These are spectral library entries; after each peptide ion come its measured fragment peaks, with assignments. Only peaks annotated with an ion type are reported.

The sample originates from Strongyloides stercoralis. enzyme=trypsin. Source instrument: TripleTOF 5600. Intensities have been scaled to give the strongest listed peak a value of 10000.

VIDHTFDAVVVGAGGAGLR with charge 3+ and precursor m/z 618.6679
    Mz 175.12 intensity 189 ion y1
    Mz 256.17 intensity 104 ion int. VVG
    Mz 271.18 intensity 113 ion y2-NH3
    Mz 328.20 intensity 296 ion y3-NH3
    Mz 345.23 intensity 305 ion y3
    Mz 416.26 intensity 244 ion y4
    Mz 465.25 intensity 175 ion b4
    Mz 473.28 intensity 1061 ion y5
    Mz 513.27 intensity 143 ion y6-NH3
    Mz 530.31 intensity 3240 ion y6
    Mz 549.28 intensity 144 ion b10²⁺
    Mz 549.78 intensity 151 ion b10²⁺ 13C
    Mz 566.30 intensity 299 ion b5
    Mz 601.35 intensity 2242 ion y7
    Mz 641.33 intensity 139 ion y8-NH3
    Mz 658.37 intensity 10000 ion y8
    Mz 757.44 intensity 4153 ion y9
    Mz 810.39 intensity 215 ion b7-H2O
    Mz 828.38 intensity 1042 ion b7
    Mz 856.49 intensity 979 ion y10
    Mz 881.42 intensity 203 ion b8-H2O
    Mz 899.44 intensity 3855 ion b8
    Mz 970.50 intensity 271 ion a9
    Mz 980.50 intensity 295 ion b9-H2O
    Mz 998.50 intensity 5249 ion b9
    Mz 1079.55 intensity 144 ion b10-H2O
    Mz 1097.57 intensity 3665 ion b10
    Mz 1196.64 intensity 352 ion b11
    Mz 1235.65 intensity 175 ion b12-H2O
    Mz 1253.68 intensity 327 ion b12
Est. probability: 99%

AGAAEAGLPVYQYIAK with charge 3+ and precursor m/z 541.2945
    Mz 136.08 intensity 2400 ion imm(Y)
    Mz 200.11 intensity 1007 ion b3
    Mz 272.12 intensity 1617 ion int. AAE
    Mz 329.14 intensity 1120 ion int. GAAE
    Mz 331.23 intensity 883 ion y3
    Mz 339.20 intensity 657 ion int. AGLP
    Mz 372.19 intensity 1028 ion a5
    Mz 400.19 intensity 1120 ion b5
    Mz 500.25 intensity 1879 ion a7
    Mz 510.23 intensity 2003 ion b7-H2O
    Mz 528.24 intensity 5110 ion b7
    Mz 605.33 intensity 759 ion y5-NH3
    Mz 622.37 intensity 1756 ion y5
    Mz 623.32 intensity 3284 ion b8-H2O
    Mz 641.33 intensity 4565 ion b8
    Mz 651.32 intensity 2003 ion int. PVYQY
    Mz 738.38 intensity 1890 ion b9
    Mz 785.42 intensity 7648 ion y6
    Mz 884.49 intensity 3930 ion y7
    Mz 981.54 intensity 10000 ion y8
    Mz 1094.61 intensity 782 ion y9
    Mz 1222.70 intensity 883 ion y11
Est. probability: 98%

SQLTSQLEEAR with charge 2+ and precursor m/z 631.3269
    Mz 175.12 intensity 342 ion y1
    Mz 198.08 intensity 159 ion b2-H2O
    Mz 216.10 intensity 5142 ion b2
    Mz 246.16 intensity 671 ion y2
    Mz 311.18 intensity 190 ion b3-H2O
    Mz 312.15 intensity 211 ion b3-NH3
    Mz 329.18 intensity 1836 ion b3
    Mz 358.17 intensity 159 ion y3-NH3
    Mz 371.20 intensity 317 ion int. QLE
    Mz 375.20 intensity 717 ion y3
    Mz 412.22 intensity 461 ion b4-H2O
    Mz 430.24 intensity 805 ion b4
    Mz 499.25 intensity 481 ion b5-H2O
    Mz 504.24 intensity 1227 ion y4
    Mz 517.26 intensity 303 ion b5
    Mz 523.78 intensity 285 ion y9²⁺
    Mz 617.33 intensity 1919 ion y5
    Mz 627.32 intensity 278 ion b6-H2O
    Mz 727.37 intensity 392 ion y6-H2O
    Mz 728.36 intensity 355 ion y6-NH3
    Mz 745.37 intensity 830 ion y6
    Mz 758.41 intensity 228 ion b7
    Mz 814.41 intensity 165 ion y7-H2O
    Mz 832.41 intensity 5464 ion y7
    Mz 915.47 intensity 587 ion y8-H2O
    Mz 933.47 intensity 10000 ion y8
    Mz 1016.51 intensity 227 ion b9
    Mz 1028.53 intensity 435 ion y9-H2O
    Mz 1046.55 intensity 7388 ion y9
    Mz 1156.61 intensity 419 ion y10-H2O
    Mz 1157.58 intensity 363 ion y10-NH3
    Mz 1261.65 intensity 1925 ion precursor
Est. probability: 99%

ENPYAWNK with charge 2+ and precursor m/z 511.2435
    Mz 102.05 intensity 1256 ion a1
    Mz 129.10 intensity 2048 ion y1-H2O
    Mz 136.08 intensity 1407 ion imm(Y)
    Mz 147.11 intensity 1382 ion y1
    Mz 159.09 intensity 1415 ion imm(W)
    Mz 226.08 intensity 4253 ion b2-H2O
    Mz 244.10 intensity 4883 ion b2
    Mz 261.16 intensity 3755 ion y2
    Mz 323.14 intensity 2663 ion b3-H2O
    Mz 332.16 intensity 2942 ion int. PYA
    Mz 381.18 intensity 1143 ion y6-NH3²⁺
    Mz 421.19 intensity 1140 ion int. YAW
    Mz 438.21 intensity 855 ion y7-NH3²⁺
    Mz 447.24 intensity 5375 ion y3
    Mz 486.21 intensity 2048 ion b4-H2O
    Mz 518.27 intensity 8079 ion y4
    Mz 557.24 intensity 1772 ion b5-H2O
    Mz 558.22 intensity 879 ion b5-NH3
    Mz 681.34 intensity 7813 ion y5
    Mz 761.37 intensity 1143 ion y6-NH3
    Mz 778.39 intensity 10000 ion y6
    Mz 857.35 intensity 1258 ion b7-H2O
    Mz 892.44 intensity 1074 ion y7
Est. probability: 99%